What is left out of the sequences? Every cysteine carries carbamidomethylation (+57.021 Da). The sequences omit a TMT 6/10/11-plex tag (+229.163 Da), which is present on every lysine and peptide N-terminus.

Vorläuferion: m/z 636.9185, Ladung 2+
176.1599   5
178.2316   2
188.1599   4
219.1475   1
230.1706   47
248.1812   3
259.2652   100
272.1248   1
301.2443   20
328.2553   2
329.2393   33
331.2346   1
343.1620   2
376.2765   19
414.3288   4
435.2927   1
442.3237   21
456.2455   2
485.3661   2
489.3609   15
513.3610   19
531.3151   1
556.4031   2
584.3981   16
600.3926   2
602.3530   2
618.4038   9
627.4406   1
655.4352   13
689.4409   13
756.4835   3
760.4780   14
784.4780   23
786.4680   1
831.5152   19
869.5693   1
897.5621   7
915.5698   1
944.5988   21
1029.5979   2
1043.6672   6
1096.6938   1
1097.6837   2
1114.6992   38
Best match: VIAAAEIK
Assignment confidence: confident, 99%
Modifications: only the fixed ones
Mass error: +0.5 ppm
Share of listed intensity explained: 65%
Cleavages seen: 7 of 7
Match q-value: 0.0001
Protein's organism: Bacillus subtilis
Neutral mass: 1271.822 Da
Residues the ladder does not order: none
Peaks accounted for:
176.1599   5 n/a
178.2316   2 n/a
188.1599   4 n/a
219.1475   1 n/a
230.1706   47 intact tag
248.1812   3 n/a
259.2652   100 n/a
272.1248   1 internal-AAE
301.2443   20 a1
328.2553   2 n/a
329.2393   33 b1
331.2346   1 n/a
343.1620   2 internal-AAAE
376.2765   19 y1
414.3288   4 a2
435.2927   1 n/a
442.3237   21 b2
456.2455   2 n/a
485.3661   2 a3
489.3609   15 y2
513.3610   19 b3
531.3151   1 n/a
556.4031   2 a4
584.3981   16 b4
600.3926   2 y3-H2O
602.3530   2 n/a
618.4038   9 y3
627.4406   1 a5
655.4352   13 b5
689.4409   13 y4
756.4835   3 a6
760.4780   14 y5
784.4780   23 b6
786.4680   1 n/a
831.5152   19 y6
869.5693   1 a7
897.5621   7 b7
915.5698   1 n/a
944.5988   21 y7
1029.5979   2 n/a
1043.6672   6 n/a
1096.6938   1 n/a
1097.6837   2 n/a
1114.6992   38 n/a

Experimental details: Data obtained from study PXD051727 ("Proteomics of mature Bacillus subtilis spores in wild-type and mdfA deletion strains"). The material is from Bacillus subtilis PY79. Proteolysis: trypsin. Spectra from Orbitrap Fusion.